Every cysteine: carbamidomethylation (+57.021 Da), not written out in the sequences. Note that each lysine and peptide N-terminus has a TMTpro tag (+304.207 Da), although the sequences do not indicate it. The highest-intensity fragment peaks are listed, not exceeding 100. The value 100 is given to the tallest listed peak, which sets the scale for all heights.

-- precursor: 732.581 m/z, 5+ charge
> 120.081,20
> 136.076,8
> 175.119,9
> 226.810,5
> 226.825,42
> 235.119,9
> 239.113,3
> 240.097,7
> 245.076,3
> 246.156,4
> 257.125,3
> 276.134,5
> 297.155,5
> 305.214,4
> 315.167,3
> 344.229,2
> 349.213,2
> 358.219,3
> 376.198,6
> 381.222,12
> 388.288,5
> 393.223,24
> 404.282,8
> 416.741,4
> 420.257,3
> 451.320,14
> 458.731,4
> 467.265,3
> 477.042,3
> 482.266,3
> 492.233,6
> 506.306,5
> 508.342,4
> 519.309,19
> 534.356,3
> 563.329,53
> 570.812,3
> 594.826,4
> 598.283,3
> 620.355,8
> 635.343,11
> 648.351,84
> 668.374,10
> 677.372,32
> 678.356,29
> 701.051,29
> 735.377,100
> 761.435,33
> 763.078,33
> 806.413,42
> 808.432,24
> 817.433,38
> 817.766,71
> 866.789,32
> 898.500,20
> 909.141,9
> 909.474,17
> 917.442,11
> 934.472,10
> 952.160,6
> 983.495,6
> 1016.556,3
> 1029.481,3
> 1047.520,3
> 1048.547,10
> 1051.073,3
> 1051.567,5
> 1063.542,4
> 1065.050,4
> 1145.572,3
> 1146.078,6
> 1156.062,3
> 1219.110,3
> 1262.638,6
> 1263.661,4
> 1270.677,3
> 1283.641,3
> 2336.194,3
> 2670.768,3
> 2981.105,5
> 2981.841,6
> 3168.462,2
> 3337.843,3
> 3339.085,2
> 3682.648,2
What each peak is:
735.377,y7
648.351,b3
817.766,b16+++ isotope
563.329,y5
806.413,y8
817.433,b16+++
761.435,b4
763.078,b15+++
677.372,b13+++
678.356,y6
701.051,b14+++
393.223,y3
898.500,b11++
120.081,F immonium
519.309,b2
909.474,b18+++ isotope
917.442,y9-NH3
934.472,y9
1048.547,b7
909.141,b18+++
235.119,internal-PH
175.119,y1
620.355,a3
404.282,b1
136.076,Y immonium
376.198,y3-NH3
1262.638,b9
492.233,internal-PHAW
506.306,y4
276.134,internal-FQ
1051.567,b14++ isotope
246.156,y2
305.214,intact tag
1051.073,b14++
257.125,internal-QQ
534.356,internal-KT
1047.520,y25+++
245.076,internal-DE
Match: VDEIATDVDKTPHAWYFQQAGN(deam)GIFAR
Certainty: secure
Mods: deamidation on N22
Explained intensity: 73%
Cleavages seen: 20 of 26
Measured neutral mass: 3657.869 Da
Stretches of unproven order: A5-D7, V8-D9, K10-T11, P12-H13, F17-Q18

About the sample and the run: Digestion protease: trypsin. Source instrument: Orbitrap Fusion Lumos.